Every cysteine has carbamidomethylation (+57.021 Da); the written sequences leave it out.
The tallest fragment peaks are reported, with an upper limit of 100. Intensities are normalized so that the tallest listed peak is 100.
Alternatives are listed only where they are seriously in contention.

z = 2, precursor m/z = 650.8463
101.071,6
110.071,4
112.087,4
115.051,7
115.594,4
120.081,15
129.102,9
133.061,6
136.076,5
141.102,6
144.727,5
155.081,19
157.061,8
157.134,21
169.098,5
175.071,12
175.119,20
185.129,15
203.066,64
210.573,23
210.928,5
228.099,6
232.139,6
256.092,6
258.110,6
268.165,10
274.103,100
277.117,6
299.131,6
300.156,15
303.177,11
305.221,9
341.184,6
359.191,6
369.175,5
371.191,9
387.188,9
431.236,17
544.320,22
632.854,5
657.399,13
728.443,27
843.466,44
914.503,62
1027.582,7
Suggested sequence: SDALADALLQAGR, very high
Mods: none
Intensity explained: 75%
Cleavages seen: 11 of 12
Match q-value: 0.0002
Protein: Probable cytosol aminopeptidase (pepA, Q0K7F5)
Residues: 413-425
Organism: Cupriavidus necator
Measured neutral mass: 1299.678 Da
Order not shown by the fragments: S1-D2
Marked peaks: 274.103 [b3+], 203.066 [b2+], 914.503 [y9+], 843.466 [y8+], 728.443 [y7+], 544.320 [y5+], 157.134 [internal AL-CO], 175.119 [y1+], 431.236 [y4+], 300.156 [internal DAL], 185.129 [internal AL], 657.399 [y6+], 175.071 [a2+], 303.177 [y3+], 371.191 [internal DALA], 387.188 [b4+], 1027.582 [y10+], 232.139 [y2+], 101.071 [immonium Q], 256.092 [b3-H2O+], 359.191 [a4+], 258.110 [internal ADA], 369.175 [b4-H2O+], 112.087 [immonium R-NH3]

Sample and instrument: The analysed material came from Cupriavidus necator H16. Sample conditions: strain: Re2058/pCB113 (derived from H16); material: promoter pull-down eluate from crude protein extract; medium: mineral salts medium with canola oil and urea; treatment: promoter DNA pull-down. The proteins underwent trypsin digestion. The mass spectrometer used for acquisition was Q Exactive HF. Fragment peaks have been charge-reduced to 1+ wherever their charge could be determined.